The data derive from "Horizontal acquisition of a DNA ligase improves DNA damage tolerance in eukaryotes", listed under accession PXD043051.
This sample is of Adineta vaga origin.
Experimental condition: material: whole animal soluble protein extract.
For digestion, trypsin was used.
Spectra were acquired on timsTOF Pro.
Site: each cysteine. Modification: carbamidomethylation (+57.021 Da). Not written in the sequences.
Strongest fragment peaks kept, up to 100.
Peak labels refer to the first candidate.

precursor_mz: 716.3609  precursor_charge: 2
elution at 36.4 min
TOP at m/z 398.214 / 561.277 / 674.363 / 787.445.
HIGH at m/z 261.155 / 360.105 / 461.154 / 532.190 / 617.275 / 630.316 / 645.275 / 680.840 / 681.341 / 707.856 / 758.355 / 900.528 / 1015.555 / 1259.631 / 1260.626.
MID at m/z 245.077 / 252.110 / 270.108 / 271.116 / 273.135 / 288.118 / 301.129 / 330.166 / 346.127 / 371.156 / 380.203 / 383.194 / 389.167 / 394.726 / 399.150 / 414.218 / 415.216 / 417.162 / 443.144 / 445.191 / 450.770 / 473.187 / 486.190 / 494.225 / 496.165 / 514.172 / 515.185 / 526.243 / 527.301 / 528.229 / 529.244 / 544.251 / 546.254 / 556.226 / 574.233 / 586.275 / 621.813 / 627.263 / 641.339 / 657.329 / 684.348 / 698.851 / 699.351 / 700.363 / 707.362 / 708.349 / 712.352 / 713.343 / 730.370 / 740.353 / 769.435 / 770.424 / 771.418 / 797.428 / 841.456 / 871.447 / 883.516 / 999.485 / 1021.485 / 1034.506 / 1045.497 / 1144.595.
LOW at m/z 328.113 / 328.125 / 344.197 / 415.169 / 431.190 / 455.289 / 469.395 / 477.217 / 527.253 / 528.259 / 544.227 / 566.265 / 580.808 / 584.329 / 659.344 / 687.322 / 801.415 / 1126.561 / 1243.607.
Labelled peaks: none
Match: not identified
Precursor neutral mass: 1430.707 Da